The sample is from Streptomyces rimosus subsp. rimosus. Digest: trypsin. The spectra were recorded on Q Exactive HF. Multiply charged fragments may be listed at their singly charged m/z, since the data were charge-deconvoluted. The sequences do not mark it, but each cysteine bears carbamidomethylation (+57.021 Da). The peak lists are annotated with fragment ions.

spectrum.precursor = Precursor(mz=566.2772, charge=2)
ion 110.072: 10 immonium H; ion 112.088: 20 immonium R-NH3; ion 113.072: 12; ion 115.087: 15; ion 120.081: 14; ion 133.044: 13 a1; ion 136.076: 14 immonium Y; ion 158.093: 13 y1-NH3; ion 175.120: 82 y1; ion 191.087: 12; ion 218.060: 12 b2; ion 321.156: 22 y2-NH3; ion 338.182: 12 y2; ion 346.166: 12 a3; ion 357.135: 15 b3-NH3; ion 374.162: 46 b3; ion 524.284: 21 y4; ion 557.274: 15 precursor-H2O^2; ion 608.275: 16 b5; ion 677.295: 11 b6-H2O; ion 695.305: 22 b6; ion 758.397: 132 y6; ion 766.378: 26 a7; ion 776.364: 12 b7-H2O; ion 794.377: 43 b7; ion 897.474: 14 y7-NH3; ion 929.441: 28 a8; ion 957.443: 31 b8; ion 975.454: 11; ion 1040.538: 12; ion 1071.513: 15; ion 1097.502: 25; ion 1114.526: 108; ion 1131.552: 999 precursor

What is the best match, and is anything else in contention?
CGRPHSVYR (99%)

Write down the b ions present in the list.
b2, b3, b5, b6, b7 and b8.

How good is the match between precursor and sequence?
From the calculated m/z, 566.2774, an error of -0.4 ppm follows.